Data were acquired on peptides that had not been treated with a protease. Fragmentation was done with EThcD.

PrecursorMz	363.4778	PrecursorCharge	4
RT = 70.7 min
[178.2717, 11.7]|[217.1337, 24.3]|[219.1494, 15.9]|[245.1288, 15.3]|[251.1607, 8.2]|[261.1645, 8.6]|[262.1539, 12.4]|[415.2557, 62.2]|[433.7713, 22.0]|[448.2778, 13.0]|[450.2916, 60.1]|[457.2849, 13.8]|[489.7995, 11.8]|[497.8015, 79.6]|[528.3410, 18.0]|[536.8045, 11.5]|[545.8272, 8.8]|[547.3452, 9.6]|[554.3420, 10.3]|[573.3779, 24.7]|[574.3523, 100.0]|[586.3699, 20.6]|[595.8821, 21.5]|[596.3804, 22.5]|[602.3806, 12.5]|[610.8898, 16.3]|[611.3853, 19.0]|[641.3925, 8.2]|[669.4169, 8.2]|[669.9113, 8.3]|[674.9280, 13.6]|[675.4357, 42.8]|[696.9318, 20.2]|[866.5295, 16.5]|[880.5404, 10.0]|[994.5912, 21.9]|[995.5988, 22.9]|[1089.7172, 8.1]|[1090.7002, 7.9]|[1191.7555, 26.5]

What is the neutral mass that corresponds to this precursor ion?
1449.882 Da, i.e. (m/z − 1.00728) × 4.

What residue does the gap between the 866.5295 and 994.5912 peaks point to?
The observed gap, 128.0617, agrees with the residue mass of glutamine (Q), 128.0586.

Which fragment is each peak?
ion	m/z
y5	602.3806
y7²⁺ +RH	448.2778
y8²⁺ +V	497.8015
y9²⁺ +V	547.3452
z5	586.3699
z8²⁺ +VRH	489.7995
z10²⁺ +LV	595.8821
z11²⁺ +F	669.4169
b2 +PF	245.1288
b4 +LV	457.2849
b9²⁺	545.8272
c2 +PF	262.1539
c5 +LVV	573.3779
c7 +RH	866.5295
c7²⁺	433.7713
c8 +Q	994.5912
c9²⁺ +L	554.3420
c10²⁺ +L	610.8898
c11²⁺ +K	674.9280
c11³⁺	450.2916
z7+H	880.5404
z10+H	1191.7555
a2	217.1337
z10²⁺+i	596.3804
c8+i	995.5988

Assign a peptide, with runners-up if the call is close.
PFLVVRHQLLKT
Posterior probability: 99%
Next best: -

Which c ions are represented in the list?
c2, c5, c7, c8, c9, c10 and c11.

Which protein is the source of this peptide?
Cytochrome c oxidase subunit 7C, mitochondrial (COX7C, P15954), residues 52 to 63.

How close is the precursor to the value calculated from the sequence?
Against the calculated m/z of 363.4778, the error is +0.1 ppm.